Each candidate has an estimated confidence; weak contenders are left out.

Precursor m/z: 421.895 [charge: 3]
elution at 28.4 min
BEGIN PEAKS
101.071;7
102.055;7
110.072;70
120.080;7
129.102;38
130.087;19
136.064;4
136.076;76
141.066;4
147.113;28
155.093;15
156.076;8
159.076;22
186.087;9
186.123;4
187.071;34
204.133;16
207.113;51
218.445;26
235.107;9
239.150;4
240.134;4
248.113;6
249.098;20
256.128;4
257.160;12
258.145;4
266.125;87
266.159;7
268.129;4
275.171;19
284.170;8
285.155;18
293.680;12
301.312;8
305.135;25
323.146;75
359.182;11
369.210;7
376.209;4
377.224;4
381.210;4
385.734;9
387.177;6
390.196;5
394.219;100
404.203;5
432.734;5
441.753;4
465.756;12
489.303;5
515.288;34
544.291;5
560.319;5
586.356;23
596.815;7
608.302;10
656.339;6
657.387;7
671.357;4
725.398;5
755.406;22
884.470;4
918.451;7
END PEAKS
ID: AYVTRSPVDAGK - 0.99
Chemical formula: C55H90N16O18
Theoretical neutral mass: 1262.6619 Da
Matched intensity: 31%
From protein: Carboxymethylenebutenolidase homolog (Cmbl, Q8R1G2)
Organism: Mus musculus
Peak assignments:
BEGIN PEAKS
101.071;7 n/a
102.055;7 n/a
110.072;70 n/a
120.080;7 n/a
129.102;38 y1-H2O+
130.087;19 y1-NH3+
136.064;4 n/a
136.076;76 imm. Y
141.066;4 n/a
147.113;28 y1+
155.093;15 n/a
156.076;8 n/a
159.076;22 n/a
186.087;9 n/a
186.123;4 y2-H2O+
187.071;34 n/a
204.133;16 y2+
207.113;51 a2+
218.445;26 n/a
235.107;9 b2+
239.150;4 n/a
240.134;4 n/a
248.113;6 n/a
249.098;20 n/a
256.128;4 n/a
257.160;12 y3-H2O+
258.145;4 y3-NH3+
266.125;87 n/a
266.159;7 n/a
268.129;4 n/a
275.171;19 y3+
284.170;8 n/a
285.155;18 n/a
293.680;12 n/a
301.312;8 n/a
305.135;25 n/a
323.146;75 n/a
359.182;11 n/a
369.210;7 n/a
376.209;4 n/a
377.224;4 n/a
381.210;4 n/a
385.734;9 n/a
387.177;6 n/a
390.196;5 y4+
394.219;100 n/a
404.203;5 n/a
432.734;5 n/a
441.753;4 n/a
465.756;12 y9++
489.303;5 n/a
515.288;34 y10++
544.291;5 n/a
560.319;5 n/a
586.356;23 n/a
596.815;7 y11++
608.302;10 n/a
656.339;6 n/a
657.387;7 n/a
671.357;4 n/a
725.398;5 n/a
755.406;22 n/a
884.470;4 n/a
918.451;7 n/a
END PEAKS

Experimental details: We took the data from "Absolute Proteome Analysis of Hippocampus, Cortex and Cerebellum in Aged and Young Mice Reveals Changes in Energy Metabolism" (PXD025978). Species sampled: Mus musculus. Recorded for this sample: strain: C57BL/10J; extract: SDS lysate, MED FASP LysC and trypsin digest. Peptides were generated by digestion with trypsin. Instrument: Q Exactive HF, HCD.